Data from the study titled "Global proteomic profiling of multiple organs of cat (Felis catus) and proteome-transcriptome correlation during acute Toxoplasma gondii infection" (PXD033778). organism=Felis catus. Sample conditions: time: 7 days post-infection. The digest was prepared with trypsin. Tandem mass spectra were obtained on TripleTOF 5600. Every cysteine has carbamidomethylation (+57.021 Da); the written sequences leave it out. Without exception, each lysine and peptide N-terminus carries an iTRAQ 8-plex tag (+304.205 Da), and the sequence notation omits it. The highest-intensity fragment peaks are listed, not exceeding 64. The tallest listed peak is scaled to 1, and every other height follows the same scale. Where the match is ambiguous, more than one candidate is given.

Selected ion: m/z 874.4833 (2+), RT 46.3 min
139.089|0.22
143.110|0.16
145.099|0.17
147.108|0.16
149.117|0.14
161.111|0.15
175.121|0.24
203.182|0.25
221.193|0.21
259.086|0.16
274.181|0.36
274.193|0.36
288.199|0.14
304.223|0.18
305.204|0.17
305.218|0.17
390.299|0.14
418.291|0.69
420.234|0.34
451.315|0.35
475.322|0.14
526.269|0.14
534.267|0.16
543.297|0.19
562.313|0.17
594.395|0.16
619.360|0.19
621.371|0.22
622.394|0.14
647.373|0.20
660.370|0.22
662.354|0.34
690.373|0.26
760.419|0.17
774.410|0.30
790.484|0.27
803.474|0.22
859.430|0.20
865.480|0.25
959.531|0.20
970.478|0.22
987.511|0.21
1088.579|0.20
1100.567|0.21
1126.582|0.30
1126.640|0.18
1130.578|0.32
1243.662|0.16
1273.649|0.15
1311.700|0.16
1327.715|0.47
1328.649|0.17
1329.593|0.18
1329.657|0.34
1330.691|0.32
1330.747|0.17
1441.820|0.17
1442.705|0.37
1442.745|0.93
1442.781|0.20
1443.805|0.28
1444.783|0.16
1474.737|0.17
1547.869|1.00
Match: LGFPEIIMPGDVR
Est. probability: 99%
Matched intensity: 21% | Backbone bonds with an ion: 6 of 12 | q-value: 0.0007
Peak identities: 175.121 (y1), 274.193 (y2), 305.218 (tag ion), 390.299 (a1), 418.291 (b1), 475.322 (b2), 526.269 (y5-17), 543.297 (y5), 594.395 (a3), 622.394 (b3), 865.480 (precursor-18^2), 1126.582 (y10), 1273.649 (y11), 1330.691 (y12)